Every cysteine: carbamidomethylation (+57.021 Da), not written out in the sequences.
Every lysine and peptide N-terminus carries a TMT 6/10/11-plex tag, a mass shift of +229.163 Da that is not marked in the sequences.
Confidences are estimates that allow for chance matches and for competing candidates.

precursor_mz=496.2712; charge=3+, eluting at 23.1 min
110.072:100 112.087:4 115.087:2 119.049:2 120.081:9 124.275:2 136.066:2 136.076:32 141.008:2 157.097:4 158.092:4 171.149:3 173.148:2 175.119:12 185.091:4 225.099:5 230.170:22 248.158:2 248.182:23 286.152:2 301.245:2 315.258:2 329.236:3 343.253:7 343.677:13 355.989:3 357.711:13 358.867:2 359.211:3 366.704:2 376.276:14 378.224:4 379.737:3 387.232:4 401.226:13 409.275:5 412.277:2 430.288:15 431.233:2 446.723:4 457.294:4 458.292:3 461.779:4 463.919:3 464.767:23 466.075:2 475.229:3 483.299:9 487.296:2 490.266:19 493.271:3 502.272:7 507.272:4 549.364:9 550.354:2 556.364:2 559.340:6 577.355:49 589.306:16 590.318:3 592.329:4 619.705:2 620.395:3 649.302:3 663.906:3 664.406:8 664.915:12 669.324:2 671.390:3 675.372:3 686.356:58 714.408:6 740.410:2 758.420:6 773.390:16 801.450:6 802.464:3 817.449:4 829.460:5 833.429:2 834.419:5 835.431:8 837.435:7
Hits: {"LSFHSPSAQQR": 0.99}
Modified residues: only the fixed ones
Molecular formula: C62[13C]4H104N19[15N]O19
Theoretical neutral mass: 1485.7891 Da
Error: +1.8 ppm
Backbone bonds with an ion: 9 of 10
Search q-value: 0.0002
Protein's organism: Rattus norvegicus
Measured neutral mass: 1485.792 Da
Peak assignments: 110.072 is imm(H) | 686.356 is y6 | 577.355 is b3 | 230.170 is intact tag | 490.266 is precursor-H2O^3 | 589.306 is y5 | 773.390 is y7 | 430.288 is b2 | 357.711 is b4^2 | 343.677 is y6^2 | 401.226 is b5^2 | 175.119 is y1 | 549.364 is a3 | 120.081 is imm(F) | 343.253 is b1 | 502.272 is y4 | 559.340 is b3-H2O | 714.408 is b4 | 801.450 is b5 | 225.099 is int(HS) | 158.092 is y1-NH3 | 112.087 is imm(R-NH3) | 446.723 is y8-H2O^2 | 185.091 is int(SP) | 157.097 is int(SP-CO) | 493.271 is b7^2 | 669.324 is y6-NH3 | 412.277 is b2-H2O | 315.258 is a1 | 286.152 is y2-NH3 | 431.233 is y3

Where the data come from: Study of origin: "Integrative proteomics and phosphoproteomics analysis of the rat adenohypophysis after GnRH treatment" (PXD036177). The sample under study is from Rattus norvegicus. Conditions of this sample: material: adenohypophysis; multiplexed conditions: negative control and GnRH (gonadorelin) treated. Protease for the digest: trypsin. Instrument: Q Exactive HF, HCD.